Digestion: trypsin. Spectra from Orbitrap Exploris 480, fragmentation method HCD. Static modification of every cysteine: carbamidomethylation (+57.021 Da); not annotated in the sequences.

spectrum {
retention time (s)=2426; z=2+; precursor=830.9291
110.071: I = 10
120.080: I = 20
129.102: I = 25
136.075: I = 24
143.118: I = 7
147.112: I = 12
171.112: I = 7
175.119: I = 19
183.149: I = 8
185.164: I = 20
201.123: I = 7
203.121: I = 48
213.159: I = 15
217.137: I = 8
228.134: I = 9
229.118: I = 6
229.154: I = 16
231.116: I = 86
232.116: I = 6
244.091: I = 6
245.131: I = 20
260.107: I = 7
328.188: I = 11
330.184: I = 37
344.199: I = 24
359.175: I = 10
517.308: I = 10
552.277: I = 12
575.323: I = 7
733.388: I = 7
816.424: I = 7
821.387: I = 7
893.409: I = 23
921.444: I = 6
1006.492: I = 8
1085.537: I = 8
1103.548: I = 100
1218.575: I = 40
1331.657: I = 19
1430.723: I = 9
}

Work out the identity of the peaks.
* 175.119 = y1
* 185.164 = int(VI-28)
* 201.123 = int(ID-28)
* 203.121 = a2
* 213.159 = int(VI)
* 229.118 = int(ID)
* 231.116 = b2
* 328.188 = int(VID)
* 330.184 = b3
* 517.308 = y5
* 552.277 = y10^2+
* 733.388 = y7
* 893.409 = y8
* 1006.492 = y9
* 1085.537 = y10-18
* 1103.548 = y10
* 1218.575 = y11
* 1331.657 = y12
* 1430.723 = y13

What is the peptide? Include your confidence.
MVVIDPICTDTLAGR
Match probability: 90%

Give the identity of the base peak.
At m/z 1103.548 the ion is y10, which denotes the last 10 residues (PICTDTLAGR), charge 1+.

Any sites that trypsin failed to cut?
None.